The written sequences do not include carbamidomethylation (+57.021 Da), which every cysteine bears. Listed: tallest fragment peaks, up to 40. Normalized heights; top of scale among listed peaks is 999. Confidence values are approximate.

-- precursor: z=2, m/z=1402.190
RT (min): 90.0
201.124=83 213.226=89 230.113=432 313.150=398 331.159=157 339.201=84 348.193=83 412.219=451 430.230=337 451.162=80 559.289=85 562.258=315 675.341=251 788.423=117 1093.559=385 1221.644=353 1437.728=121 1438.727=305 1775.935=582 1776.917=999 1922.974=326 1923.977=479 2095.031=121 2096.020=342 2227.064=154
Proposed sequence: TQTVFMGDFPLQ[Deamidated]TDKGTFIINGSER
How sure: medium, 80%
Other possibilities: TQTVFMGDFPLQTDKGTFIINGSER with an M+1 precursor [very low, 10%]
Assignments (first sequence):
mz,ion
562.258,y5
675.341,y6 +I
788.423,y7 +I
1093.559,y10 +GTF
1221.644,y11 +K
1437.728,y13 +TD
1776.917,y16 +PLQ[Deamidated]
1923.977,y17 +F
2096.020,y19 +GD
2227.064,y20 +M
230.113,b2 +TQ
331.159,b3 +T
430.230,b4 +V
313.150,b3-H2O
412.219,b4-H2O
559.289,b5-H2O
201.124,int TV
348.193,int TVF
451.162,int FMGD

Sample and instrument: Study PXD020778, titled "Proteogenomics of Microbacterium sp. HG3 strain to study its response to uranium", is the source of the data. Species of origin: Microbacterium sp. The sample: strain: HG3. Proteins were cut into peptides with trypsin. What were the spectra measured on? Q Exactive HF.